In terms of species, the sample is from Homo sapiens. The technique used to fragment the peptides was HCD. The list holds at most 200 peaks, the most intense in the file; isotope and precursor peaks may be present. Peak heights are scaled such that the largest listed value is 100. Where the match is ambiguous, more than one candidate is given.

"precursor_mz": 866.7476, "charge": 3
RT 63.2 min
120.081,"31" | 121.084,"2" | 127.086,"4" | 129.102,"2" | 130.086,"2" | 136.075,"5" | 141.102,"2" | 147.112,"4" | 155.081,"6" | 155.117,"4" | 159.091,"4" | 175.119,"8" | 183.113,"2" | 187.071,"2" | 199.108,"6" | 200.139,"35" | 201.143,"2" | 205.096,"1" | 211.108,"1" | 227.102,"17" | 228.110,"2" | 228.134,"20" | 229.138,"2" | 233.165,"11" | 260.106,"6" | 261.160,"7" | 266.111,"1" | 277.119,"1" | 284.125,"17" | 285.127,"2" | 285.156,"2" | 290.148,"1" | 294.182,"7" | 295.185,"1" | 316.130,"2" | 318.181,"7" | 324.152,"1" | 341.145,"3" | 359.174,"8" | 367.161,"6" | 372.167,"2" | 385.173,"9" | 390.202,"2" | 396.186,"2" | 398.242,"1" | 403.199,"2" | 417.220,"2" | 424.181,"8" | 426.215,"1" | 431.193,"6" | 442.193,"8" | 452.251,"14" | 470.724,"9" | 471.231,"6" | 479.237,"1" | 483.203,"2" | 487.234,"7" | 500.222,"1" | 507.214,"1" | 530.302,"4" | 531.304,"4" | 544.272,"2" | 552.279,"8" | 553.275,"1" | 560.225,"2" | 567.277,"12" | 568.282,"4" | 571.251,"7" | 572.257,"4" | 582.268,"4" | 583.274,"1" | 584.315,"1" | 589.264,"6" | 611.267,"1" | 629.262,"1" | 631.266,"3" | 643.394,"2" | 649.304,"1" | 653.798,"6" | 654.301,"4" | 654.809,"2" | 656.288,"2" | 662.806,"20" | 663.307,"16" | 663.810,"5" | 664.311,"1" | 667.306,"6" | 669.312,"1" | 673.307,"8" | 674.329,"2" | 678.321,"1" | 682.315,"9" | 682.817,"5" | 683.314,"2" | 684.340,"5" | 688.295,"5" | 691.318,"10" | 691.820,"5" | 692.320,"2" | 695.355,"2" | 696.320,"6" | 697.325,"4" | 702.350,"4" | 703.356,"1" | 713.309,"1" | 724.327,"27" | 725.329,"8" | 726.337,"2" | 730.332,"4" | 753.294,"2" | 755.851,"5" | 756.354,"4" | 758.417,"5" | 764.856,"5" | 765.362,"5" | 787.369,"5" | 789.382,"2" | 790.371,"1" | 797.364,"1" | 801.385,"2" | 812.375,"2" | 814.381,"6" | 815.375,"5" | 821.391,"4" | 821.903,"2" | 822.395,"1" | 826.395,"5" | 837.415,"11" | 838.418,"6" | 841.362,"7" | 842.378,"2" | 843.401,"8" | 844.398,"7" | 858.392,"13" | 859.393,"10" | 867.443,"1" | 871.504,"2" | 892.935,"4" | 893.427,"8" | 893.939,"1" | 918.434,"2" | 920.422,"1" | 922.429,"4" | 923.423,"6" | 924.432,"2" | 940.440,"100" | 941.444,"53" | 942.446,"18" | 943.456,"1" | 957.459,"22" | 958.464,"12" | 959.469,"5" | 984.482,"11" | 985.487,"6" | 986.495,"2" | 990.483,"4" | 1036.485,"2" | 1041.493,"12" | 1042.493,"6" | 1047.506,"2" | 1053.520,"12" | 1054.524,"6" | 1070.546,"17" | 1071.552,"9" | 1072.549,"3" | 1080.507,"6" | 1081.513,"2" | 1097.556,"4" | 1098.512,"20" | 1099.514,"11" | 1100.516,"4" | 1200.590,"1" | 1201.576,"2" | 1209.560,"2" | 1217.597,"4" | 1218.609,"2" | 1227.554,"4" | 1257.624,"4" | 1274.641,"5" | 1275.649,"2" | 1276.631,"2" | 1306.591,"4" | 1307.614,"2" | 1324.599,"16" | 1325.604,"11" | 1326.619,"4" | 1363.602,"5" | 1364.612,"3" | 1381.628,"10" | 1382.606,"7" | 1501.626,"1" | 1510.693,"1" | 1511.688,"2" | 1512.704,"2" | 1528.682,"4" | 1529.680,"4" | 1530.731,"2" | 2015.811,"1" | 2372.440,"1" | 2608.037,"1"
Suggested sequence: NIMQWNAVIFGPEGTPFEDGTFK
Match probability: 99%
Other contenders: nothing close
Modifications: none
Calculated monoisotopic mass: 2597.2261 Da
Explained intensity: 72%
Backbone bonds with an ion: 18 of 22
Organism: Homo sapiens
Observed mass: 2597.221 Da
Order not fixed by the main ion series: N1-I2, N6-A7, P16-F17, G20-T21
Fragment annotation: 147.112 is y1, 294.182 is y2, 452.251 is y4, 567.277 is y5, 696.320 is y6, 940.440 is y8, 470.724 is y8²⁺, 1041.493 is y9, 1098.512 is y10, 1227.554 is y11, 1324.599 is y12, 662.806 is y12²⁺, 1381.628 is y13, 691.318 is y13²⁺, 1528.682 is y14, 764.856 is y14²⁺, 821.391 is y15²⁺, 228.134 is b2, 359.174 is b3, 487.234 is b4, 673.307 is b5, 858.392 is b7, 957.459 is b8, 1070.546 is b9, 1274.641 is b11, 129.102 is y1-H2O, 130.086 is y1-NH3, 922.429 is y8-H2O, 923.423 is y8-NH3, 1080.507 is y10-H2O, 1306.591 is y12-H2O, 653.798 is y12-H2O²⁺, 1363.602 is y13-H2O, 682.315 is y13-H2O²⁺, 1510.693 is y14-H2O, 755.851 is y14-H2O²⁺, 1047.506 is y19-H2O²⁺, 211.108 is b2-NH3, 656.288 is b5-NH3, 841.362 is b7-NH3, 1053.520 is b9-NH3, 1200.590 is b10-NH3, 1257.624 is b11-NH3, 200.139 is a2, 127.086 is int(GP-CO), 155.081 is int(GP), 187.071 is int(EG), 199.108 is int(TP), 205.096 is int(FG), 227.102 is int(PE), 233.165 is int(IF-CO), 260.106 is int(MQ), 261.160 is int(IF), 266.111 is int(GPE-H2O), 277.119 is int(FE), 284.125 is int(GPE), 285.156 is int(NAV), 318.181 is int(IFG), 341.145 is int(GPEG), 372.167 is int(WNA), 385.173 is int(PEGT), 398.242 is int(NAVI), 403.199 is int(GTPF), 431.193 is int(FGPE), 500.222 is int(QWNA), 560.225 is int(MQWN), 120.081 is Imm-F, 159.091 is Imm-W, 121.084 is Imm-F+i, 201.143 is a2+i, 229.138 is b2+i, 285.127 is int(GPE)+i, 295.185 is y2+i, 568.282 is y5+i, 654.301 is y12-H2O²⁺+i, 663.307 is y12²⁺+i, 663.810 is y12²⁺+2i, 664.311 is y12²⁺+3i, 682.817 is y13-H2O²⁺+i, 683.314 is y13-H2O²⁺+2i, 691.820 is y13²⁺+i, 692.320 is y13²⁺+2i, 697.325 is y6+i, 756.354 is y14-H2O²⁺+i, 765.362 is y14²⁺+i, 859.393 is b7+i, 924.432 is y8-NH3+i, 941.444 is y8+i, 942.446 is y8+2i, 943.456 is y8+3i, 958.464 is b8+i, 959.469 is b8+2i, 1042.493 is y9+i, 1054.524 is b9-NH3+i, 1071.552 is b9+i, 1072.549 is b9+2i, 1081.513 is y10-H2O+i, 1099.514 is y10+i, 1100.516 is y10+2i, 1275.649 is b11+i, 1325.604 is y12+i, 1326.619 is y12+2i, 1364.612 is y13-H2O+i, 1511.688 is y14-H2O+i, 1512.704 is y14-H2O+2i, 1529.680 is y14+i